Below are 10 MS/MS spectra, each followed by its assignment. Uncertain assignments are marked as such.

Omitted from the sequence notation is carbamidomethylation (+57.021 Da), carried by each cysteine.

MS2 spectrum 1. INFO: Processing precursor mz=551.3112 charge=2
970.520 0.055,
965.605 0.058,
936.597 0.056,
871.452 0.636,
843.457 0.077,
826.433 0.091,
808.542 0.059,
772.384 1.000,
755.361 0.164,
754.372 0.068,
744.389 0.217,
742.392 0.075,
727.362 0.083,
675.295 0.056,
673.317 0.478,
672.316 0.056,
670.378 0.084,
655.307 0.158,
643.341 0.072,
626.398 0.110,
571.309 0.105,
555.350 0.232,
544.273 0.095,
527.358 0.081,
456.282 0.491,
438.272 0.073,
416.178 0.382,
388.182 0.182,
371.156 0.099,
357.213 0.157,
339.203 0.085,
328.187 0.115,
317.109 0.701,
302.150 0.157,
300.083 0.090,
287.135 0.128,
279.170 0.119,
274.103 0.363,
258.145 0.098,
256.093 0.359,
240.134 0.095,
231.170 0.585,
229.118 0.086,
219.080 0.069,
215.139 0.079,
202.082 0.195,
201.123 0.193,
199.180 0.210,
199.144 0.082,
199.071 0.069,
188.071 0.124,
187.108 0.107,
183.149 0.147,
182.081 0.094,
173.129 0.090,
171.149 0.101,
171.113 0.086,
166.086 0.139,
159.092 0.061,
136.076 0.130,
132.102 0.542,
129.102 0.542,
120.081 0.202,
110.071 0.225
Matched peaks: y1+ +L 132.10, y2+ +V 231.17, b2+ +SN 202.08, b3+ +D 317.11, b4+ +V 416.18, b5+ +K 544.27, b6+ +E 673.32, b7+ +V 772.38, b8+ +V 871.45, b9+ +V 970.52, b3-NH3+ 300.08, b6-H2O+ 655.31, b7-H2O+ 754.37, b7-NH3+ 755.36, a4+ 388.18, a7+ 744.39, a8+ 843.46, internal-VV-CO 171.15, internal-VV 199.14, internal-EV-CO 201.12, internal-EV 229.12, internal-KE-H2O 240.13, internal-KE 258.15, internal-EVV 328.19, internal-VKE-H2O 339.20, internal-VKE 357.21, internal-VKEV 456.28
Peptide call: SNDVKEVVVL, probability 0.99

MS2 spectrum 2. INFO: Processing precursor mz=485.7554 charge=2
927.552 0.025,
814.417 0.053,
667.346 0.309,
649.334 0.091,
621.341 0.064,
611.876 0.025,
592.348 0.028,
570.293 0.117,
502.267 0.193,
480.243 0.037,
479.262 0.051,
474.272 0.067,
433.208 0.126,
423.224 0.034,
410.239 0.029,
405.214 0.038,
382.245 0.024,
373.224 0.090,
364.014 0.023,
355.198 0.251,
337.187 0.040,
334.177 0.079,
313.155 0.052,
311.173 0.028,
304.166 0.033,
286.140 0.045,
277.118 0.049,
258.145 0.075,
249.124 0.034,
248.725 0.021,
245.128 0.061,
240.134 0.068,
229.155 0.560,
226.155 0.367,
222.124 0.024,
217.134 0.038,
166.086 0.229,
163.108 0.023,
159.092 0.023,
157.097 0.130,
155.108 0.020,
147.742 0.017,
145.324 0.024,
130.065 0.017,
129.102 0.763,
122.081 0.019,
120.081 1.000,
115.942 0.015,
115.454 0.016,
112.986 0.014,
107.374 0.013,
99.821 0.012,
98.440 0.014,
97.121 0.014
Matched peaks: y1+ +F 166.09, y2+ +F 313.16, y4+ +KE 570.29, y5+ +P 667.35, y5++ 334.18, y6+ +F 814.42, b2+ +GV 157.10, b3+ +F 304.17, y5-H2O+ 649.33, a2+ 129.10, internal-FP-CO 217.13, internal-PK 226.16, internal-KE-H2O 240.13, internal-FP 245.13, internal-EF-CO 249.12, internal-KE 258.15, internal-EF 277.12, internal-PKE-H2O 337.19, internal-PKE 355.20, internal-FPK 373.22, internal-KEF 405.21, internal-FPKE 502.27, Imm-F 120.08
Peptide call: GVFPKEFF, probability 0.80

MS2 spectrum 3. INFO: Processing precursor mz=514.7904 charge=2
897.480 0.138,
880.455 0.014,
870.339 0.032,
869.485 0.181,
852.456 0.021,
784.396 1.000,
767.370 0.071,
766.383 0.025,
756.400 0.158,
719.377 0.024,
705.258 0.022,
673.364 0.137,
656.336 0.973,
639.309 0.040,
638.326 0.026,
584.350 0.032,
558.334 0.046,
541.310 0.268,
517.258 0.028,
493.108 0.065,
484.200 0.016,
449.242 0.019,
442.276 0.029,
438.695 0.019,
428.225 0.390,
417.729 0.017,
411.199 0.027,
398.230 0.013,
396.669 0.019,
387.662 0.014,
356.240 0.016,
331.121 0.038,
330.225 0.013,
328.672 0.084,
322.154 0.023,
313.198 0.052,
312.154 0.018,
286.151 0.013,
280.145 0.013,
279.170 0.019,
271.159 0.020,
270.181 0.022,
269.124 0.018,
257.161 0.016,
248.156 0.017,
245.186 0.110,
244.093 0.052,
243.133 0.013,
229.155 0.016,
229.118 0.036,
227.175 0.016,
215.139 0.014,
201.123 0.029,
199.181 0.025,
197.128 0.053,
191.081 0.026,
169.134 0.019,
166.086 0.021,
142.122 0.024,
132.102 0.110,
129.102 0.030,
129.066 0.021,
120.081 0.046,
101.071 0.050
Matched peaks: y1+ +L 132.10, y2+ +L 245.19, b3+ +RGV 313.20, b4+ +D 428.23, b5+ +L 541.31, b5++ 271.16, b6+ +D 656.34, b6++ 328.67, b7+ +Q 784.40, b8+ +L 897.48, b8++ 449.24, y2-H2O+ 227.18, b4-NH3+ 411.20, b6-H2O+ 638.33, b6-NH3+ 639.31, b7-H2O+ 766.38, b7-NH3+ 767.37, b8-NH3+ 880.46, a7+ 756.40, a8+ 869.49, internal-DL-CO 201.12, internal-DL 229.12, internal-DQ 244.09, Imm-Q 101.07
Peptide call: RGVDLDQLL, probability 0.95

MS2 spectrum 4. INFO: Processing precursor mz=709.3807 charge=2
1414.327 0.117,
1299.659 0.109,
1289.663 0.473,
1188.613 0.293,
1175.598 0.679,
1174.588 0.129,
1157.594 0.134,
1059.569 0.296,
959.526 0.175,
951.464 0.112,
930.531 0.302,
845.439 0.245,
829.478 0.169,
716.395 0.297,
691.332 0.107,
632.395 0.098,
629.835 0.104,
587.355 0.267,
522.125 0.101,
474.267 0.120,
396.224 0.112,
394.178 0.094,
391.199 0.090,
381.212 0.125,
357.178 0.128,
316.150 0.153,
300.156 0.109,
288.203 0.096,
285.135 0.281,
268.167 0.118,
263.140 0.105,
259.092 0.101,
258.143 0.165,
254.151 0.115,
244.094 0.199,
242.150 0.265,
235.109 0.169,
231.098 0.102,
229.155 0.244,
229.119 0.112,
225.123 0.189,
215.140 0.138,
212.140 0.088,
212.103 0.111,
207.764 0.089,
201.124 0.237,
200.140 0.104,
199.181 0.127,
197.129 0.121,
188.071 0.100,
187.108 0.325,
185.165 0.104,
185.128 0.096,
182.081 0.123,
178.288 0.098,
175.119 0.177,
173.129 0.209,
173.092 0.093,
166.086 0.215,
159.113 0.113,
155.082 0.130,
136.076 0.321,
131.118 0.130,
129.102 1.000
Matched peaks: y2+ +RL 288.20, y5+ +ALD 587.36, y6+ +E 716.40, y7+ +L 829.48, y8+ +T 930.53, y9+ +E 1059.57, y10+ +E 1188.61, y11+ +T 1289.66, b2-H2O+ 212.14
Peptide call: KTEETLEALDRL, probability 0.99

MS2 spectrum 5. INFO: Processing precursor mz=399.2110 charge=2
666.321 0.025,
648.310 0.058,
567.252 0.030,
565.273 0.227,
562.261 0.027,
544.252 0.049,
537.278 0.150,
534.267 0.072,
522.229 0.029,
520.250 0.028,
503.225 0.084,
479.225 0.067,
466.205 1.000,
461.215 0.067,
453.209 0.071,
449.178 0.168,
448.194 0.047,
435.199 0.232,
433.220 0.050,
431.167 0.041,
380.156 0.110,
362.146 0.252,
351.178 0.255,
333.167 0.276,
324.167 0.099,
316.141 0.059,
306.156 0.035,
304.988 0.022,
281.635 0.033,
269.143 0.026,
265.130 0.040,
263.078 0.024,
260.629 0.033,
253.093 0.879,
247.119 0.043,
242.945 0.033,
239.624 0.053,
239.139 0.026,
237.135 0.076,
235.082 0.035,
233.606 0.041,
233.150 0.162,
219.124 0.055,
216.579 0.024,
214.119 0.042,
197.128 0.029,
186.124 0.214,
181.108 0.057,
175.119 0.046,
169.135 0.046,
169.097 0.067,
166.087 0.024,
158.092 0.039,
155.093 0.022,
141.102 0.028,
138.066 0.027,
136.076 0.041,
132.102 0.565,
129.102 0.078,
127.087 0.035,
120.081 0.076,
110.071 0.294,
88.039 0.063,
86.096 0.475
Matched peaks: y1+ +L 132.10, y2+ +T 233.15, b2+ +NV 214.12, b3+ +H 351.18, b4+ +D 466.21, b4++ 233.61, b5+ +V 565.27, b6+ +T 666.32, b3-H2O+ 333.17, b4-H2O+ 448.19, b4-NH3+ 449.18, b6-H2O+ 648.31, a2+ 186.12, a5+ 537.28, internal-VH 237.14, internal-HD 253.09, internal-HDVT 453.21, Imm-L/I 86.10, Imm-D 88.04, Imm-H 110.07
Peptide call: NVHDVTL, probability 0.80

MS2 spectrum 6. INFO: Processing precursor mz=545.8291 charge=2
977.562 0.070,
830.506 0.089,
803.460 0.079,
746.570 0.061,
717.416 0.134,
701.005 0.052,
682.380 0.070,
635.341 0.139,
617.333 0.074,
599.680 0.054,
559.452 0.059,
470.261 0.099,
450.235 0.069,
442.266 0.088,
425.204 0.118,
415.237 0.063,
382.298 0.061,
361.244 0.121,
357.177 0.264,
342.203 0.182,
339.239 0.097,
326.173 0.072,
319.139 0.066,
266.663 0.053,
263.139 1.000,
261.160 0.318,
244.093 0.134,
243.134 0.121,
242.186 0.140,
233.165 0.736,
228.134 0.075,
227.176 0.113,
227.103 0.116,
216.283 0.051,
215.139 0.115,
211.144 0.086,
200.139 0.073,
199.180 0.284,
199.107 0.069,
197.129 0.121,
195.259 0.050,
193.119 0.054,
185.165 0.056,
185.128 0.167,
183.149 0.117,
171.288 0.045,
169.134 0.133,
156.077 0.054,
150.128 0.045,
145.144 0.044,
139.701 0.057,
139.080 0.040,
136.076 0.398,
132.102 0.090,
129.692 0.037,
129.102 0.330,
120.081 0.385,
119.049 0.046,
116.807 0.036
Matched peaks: y1+ +L 132.10, y3+ +KT 361.24, y6+ +ENL 717.42, y7+ +I 830.51, y8+ +F 977.56, b2+ +IF 261.16, b5+ +IEN 617.33, y2-H2O+ 215.14, a2+ 233.17, internal-IEN 357.18, internal-IENL 470.26, Imm-F 120.08
Peptide call: IFIENLKTL, probability 0.95

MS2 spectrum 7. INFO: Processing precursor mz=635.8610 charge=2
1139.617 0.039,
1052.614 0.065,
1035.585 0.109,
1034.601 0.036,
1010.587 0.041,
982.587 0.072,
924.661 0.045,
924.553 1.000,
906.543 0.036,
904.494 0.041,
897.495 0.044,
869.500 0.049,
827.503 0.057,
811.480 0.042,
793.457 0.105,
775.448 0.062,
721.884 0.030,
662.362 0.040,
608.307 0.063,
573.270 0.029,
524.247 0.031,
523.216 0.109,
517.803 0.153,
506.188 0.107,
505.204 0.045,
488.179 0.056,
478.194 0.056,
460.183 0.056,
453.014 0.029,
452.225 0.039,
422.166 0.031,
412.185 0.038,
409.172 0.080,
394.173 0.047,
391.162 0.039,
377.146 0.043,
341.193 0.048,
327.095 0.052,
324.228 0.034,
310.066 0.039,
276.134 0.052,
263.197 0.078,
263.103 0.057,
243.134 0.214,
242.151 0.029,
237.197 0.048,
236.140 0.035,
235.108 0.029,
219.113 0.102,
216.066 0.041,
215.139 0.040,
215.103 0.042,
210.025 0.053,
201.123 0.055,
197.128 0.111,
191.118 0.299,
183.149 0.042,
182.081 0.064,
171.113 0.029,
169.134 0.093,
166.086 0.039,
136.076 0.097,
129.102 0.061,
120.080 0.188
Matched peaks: y7+ 827.50, y8+ +P 924.55, y9+ +Q 1052.61, b2+ +AF 219.11, b8+ 897.50, b9+ +L 1010.59, b10+ +E 1139.62, y2-H2O+ 243.13, y8-H2O+ 906.54, y9-H2O+ 1034.60, y9-NH3+ 1035.59, y9-H2O++ 517.80, a2+ 191.12, a8+ 869.50, a9+ 982.59, internal-FQ 276.13, internal-PIL 324.23, internal-PSR 341.19, Imm-F 120.08
Peptide call: AFQPSRPILEL, probability 0.99

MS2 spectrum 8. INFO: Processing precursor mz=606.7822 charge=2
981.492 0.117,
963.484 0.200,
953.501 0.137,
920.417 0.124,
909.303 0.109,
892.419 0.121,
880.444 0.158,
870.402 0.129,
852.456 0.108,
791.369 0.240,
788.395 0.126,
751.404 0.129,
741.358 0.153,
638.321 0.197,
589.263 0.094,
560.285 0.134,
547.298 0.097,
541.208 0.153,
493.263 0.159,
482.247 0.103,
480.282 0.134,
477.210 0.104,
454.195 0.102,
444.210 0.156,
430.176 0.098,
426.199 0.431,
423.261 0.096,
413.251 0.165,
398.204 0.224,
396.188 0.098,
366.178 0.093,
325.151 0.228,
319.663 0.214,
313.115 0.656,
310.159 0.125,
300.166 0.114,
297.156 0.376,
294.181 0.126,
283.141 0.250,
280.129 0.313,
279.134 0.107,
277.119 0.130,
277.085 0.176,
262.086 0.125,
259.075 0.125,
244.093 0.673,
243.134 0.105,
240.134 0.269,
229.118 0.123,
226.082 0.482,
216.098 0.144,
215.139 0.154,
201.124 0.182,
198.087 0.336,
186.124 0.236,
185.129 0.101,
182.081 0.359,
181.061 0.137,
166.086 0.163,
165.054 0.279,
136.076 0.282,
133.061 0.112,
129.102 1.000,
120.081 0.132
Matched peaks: y1+ +Y 182.08, y3+ +KL 423.26, y4+ +G 480.28, y6+ +M[+15.9949]N 741.36, y7+ +E 870.40, b2+ +EN 244.09, b2-H2O+ 226.08, b3-H2O+ 325.15, b4-H2O+ 454.20, a2+ 216.10, internal-NGK 300.17, internal-NGKL 413.25, Imm-Y 136.08
Peptide call: ENVEM[+15.9949]NGKLY, probability 0.99

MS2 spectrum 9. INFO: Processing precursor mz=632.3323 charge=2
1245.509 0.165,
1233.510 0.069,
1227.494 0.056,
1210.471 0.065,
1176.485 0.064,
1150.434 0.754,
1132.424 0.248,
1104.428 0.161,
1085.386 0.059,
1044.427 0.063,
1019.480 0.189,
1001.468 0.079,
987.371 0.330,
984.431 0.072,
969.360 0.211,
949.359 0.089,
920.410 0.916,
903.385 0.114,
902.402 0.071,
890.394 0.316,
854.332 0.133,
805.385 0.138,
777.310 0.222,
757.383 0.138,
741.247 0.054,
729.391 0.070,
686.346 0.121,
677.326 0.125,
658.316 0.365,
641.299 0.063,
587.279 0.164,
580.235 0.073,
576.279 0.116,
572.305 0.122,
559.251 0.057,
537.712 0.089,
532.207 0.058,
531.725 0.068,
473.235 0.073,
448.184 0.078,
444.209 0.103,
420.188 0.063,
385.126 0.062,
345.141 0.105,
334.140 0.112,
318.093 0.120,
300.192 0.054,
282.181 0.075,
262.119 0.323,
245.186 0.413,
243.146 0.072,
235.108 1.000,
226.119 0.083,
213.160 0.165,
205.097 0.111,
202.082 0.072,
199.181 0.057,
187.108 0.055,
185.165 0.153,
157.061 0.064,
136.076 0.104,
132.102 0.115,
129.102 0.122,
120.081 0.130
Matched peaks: none made
Peptide call: not identified

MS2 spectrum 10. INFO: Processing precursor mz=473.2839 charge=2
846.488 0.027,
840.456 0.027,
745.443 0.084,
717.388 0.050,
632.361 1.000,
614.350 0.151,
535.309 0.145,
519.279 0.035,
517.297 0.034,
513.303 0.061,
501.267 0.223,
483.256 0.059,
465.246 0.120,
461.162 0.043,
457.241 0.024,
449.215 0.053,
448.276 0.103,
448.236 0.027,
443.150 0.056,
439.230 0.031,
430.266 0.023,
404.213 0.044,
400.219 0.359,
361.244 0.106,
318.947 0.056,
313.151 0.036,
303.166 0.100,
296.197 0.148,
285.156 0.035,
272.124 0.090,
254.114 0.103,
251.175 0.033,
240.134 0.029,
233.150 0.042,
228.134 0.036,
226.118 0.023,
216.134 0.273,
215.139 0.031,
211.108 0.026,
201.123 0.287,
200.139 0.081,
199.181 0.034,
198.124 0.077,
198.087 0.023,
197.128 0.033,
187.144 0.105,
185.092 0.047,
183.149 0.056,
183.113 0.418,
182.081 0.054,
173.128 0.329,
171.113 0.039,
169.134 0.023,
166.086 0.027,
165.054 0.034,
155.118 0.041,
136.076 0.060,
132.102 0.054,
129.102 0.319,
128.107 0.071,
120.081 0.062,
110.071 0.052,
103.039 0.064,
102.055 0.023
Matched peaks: y1+ +L 132.10, y2+ +T 233.15, y3+ +K 361.24, y4+ +S 448.28, y5+ +S 535.31, y6+ +P 632.36, y7+ +L 745.44, y8+ +T 846.49, b2+ +VT 201.12, y2-H2O+ 215.14, y4-H2O+ 430.27, y5-H2O+ 517.30, y6-H2O+ 614.35, b2-H2O+ 183.11, b3-H2O+ 296.20, a2+ 173.13, internal-PS 185.09, internal-SK-H2O 198.12, internal-SK 216.13, internal-PSS-H2O 254.11, internal-PSS 272.12, internal-SSK-H2O 285.16, internal-SSK 303.17, internal-PSSK 400.22, internal-SSKT 404.21, internal-PSSKT 501.27
Peptide call: VTLPSSKTL, probability 0.99

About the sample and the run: The biological source of the sample is Caenorhabditis elegans. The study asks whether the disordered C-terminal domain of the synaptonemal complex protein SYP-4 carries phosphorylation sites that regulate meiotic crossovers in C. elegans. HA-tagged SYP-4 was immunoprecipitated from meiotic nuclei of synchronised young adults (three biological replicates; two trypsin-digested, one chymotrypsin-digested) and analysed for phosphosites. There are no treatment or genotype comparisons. Enzymatic digestion was performed using chymotrypsin.